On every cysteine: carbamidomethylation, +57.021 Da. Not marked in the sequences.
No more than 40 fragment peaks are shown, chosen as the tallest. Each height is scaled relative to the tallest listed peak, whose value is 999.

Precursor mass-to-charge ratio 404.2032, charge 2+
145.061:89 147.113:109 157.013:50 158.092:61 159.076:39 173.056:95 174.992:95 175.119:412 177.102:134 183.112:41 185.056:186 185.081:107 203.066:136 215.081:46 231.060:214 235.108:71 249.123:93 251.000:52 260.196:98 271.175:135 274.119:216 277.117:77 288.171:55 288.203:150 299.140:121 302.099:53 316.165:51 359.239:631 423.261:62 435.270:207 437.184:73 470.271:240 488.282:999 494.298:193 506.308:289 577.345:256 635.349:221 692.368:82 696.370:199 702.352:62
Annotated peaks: 175.119 is y1+ +R, 288.203 is y2+ +L, 435.270 is y3+ +F, 506.308 is y4+ +A, 577.345 is y5+ +A, 692.368 is y6+ +D, 231.060 is b2+ +DD, 302.099 is b3+ +A, 158.092 is y1-NH3+, 271.175 is y2-NH3+, 203.066 is a2+
Plausible peptides:
#1 DDAAFLR 99%
Modified residues: none; Theoretical neutral mass: 806.3923 Da; Cleavages seen: 6 of 6; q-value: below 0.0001; Neutral mass: 806.392 Da; Residues the ladder does not order: none

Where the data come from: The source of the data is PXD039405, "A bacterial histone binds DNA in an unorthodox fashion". Sample details: organism: Bdellovibrio bacteriovorus; material: cells; extract: whole cell extract; method: Q Exactive, HCD, 120 min gradient. Cleaved with trypsin. Note that fragmentation was by HCD.